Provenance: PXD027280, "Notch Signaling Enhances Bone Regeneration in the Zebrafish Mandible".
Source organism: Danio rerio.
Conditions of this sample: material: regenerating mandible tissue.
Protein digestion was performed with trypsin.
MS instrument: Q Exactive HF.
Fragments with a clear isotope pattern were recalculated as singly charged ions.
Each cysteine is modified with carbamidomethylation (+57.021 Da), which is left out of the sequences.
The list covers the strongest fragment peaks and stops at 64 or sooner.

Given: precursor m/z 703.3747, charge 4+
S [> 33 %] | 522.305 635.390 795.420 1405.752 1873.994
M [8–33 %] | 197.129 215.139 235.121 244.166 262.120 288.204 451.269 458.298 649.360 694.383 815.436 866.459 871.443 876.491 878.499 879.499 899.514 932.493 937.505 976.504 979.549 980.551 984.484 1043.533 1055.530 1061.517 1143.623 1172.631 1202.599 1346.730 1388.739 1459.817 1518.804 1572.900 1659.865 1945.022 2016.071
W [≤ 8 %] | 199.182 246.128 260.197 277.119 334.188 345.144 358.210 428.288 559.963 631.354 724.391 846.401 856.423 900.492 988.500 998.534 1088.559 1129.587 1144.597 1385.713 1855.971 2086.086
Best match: PVHTTILNPHVHLIGEDAACIAYIR
Reliability: 0.99
Chemical formula: C126H200N36O35S | Theoretical neutral mass: 2809.4698 Da | Mass error: -0.0 ppm | Cleavages seen: 14 of 24 | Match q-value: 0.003 | Order not fixed by the main ion series: P1-V2, T4-I6, L7-N8, P9-H12, G15-D17, I24-R25
Matched peaks:
m/z 288.204: y2
m/z 451.269: y3
m/z 522.305: y4
m/z 635.390: y5
m/z 795.420: y6
m/z 866.459: y7
m/z 937.505: y8
m/z 197.129: b2
m/z 334.188: b3
m/z 649.360: b6
m/z 876.491: b8
m/z 1346.730: b12
m/z 1459.817: b13
m/z 1572.900: b14
m/z 1873.994: b17
m/z 1945.022: b18
m/z 2016.071: b19
m/z 1088.559: b20++
m/z 1129.587: y20-NH3++
m/z 631.354: b6-H2O
m/z 1855.971: b17-H2O
m/z 1405.752: parent++
m/z 215.139: internal TI
m/z 235.121: internal PH